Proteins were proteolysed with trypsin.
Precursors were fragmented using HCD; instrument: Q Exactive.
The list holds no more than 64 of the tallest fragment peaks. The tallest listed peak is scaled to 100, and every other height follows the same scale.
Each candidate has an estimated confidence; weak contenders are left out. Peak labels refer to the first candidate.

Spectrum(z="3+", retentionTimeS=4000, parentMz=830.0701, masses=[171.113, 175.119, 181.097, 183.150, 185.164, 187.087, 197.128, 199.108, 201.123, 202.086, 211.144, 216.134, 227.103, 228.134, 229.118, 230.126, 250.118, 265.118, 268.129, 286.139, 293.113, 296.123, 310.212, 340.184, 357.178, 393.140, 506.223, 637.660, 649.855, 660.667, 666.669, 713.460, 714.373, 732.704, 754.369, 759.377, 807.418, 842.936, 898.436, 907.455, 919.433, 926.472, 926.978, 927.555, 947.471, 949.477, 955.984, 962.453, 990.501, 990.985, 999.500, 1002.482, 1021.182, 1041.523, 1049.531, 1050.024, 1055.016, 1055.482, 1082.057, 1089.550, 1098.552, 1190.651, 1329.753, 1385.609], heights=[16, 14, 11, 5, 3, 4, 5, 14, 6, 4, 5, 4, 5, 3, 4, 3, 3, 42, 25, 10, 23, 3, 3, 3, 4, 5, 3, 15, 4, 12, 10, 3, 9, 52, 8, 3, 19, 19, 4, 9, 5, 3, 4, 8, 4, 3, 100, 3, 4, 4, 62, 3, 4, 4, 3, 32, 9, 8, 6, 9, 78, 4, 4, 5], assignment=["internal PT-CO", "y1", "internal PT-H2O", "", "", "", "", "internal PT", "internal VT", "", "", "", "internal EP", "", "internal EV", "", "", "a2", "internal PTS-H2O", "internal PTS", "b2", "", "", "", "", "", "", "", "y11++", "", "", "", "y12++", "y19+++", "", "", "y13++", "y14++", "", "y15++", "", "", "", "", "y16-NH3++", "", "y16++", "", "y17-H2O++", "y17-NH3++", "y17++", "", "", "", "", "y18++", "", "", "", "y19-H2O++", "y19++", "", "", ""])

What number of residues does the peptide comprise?
21 residues long.

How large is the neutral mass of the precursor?
Take the m/z, subtract 1.00728, multiply what remains by 3, and you get 2487.188 Da.

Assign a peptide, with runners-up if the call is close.
YEPTSPEAWEEVVVTVERPDR 99%